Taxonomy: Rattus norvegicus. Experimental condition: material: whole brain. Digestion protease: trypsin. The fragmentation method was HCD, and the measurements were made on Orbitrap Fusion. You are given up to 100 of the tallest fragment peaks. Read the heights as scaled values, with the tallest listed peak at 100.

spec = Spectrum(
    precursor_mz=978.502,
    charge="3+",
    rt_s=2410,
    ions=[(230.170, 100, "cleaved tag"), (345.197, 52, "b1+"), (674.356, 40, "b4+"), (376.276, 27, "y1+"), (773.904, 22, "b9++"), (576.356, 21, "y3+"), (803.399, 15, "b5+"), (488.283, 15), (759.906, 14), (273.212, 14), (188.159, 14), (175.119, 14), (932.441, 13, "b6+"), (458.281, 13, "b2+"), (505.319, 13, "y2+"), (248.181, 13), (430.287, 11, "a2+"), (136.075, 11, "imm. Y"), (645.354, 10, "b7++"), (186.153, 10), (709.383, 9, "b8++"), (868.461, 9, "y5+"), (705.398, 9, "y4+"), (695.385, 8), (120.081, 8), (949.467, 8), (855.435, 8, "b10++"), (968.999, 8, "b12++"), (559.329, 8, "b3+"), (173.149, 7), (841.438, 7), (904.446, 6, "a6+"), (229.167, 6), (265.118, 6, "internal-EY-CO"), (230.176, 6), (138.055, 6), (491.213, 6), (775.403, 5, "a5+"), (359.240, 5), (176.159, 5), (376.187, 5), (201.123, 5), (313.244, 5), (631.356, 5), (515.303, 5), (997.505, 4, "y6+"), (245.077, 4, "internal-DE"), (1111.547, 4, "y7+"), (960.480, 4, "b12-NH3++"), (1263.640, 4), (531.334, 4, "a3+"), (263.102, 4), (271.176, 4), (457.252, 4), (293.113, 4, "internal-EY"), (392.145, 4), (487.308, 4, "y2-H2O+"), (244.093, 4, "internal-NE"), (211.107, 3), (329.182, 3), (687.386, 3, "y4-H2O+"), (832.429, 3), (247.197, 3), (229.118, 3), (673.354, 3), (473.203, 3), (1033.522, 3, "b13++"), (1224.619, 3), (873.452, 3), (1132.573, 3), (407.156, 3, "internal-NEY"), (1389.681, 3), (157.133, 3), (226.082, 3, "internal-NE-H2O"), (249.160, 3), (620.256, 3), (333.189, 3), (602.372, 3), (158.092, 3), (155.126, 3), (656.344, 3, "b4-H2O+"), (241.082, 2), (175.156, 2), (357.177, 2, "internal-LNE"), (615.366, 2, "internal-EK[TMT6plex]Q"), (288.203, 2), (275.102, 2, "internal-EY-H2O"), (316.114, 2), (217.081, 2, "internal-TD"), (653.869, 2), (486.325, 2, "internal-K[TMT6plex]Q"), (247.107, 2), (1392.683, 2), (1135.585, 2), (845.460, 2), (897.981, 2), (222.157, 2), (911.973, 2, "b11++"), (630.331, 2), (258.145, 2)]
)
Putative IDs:
* [TMT6plex]-DLTDEEK[TMT6plex]QEYLNEYEAEK[TMT6plex] 0.99
Modifications: a TMT 6/10/11-plex tag on the N-terminus, a TMT 6/10/11-plex tag on K7 and a TMT 6/10/11-plex tag on K18
Chemical formula: C120[13C]12H204N25[15N]3O46
Monoisotopic mass: 2932.4798 Da
Intensity explained: 62%
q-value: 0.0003
Precursor neutral mass: 2932.484 Da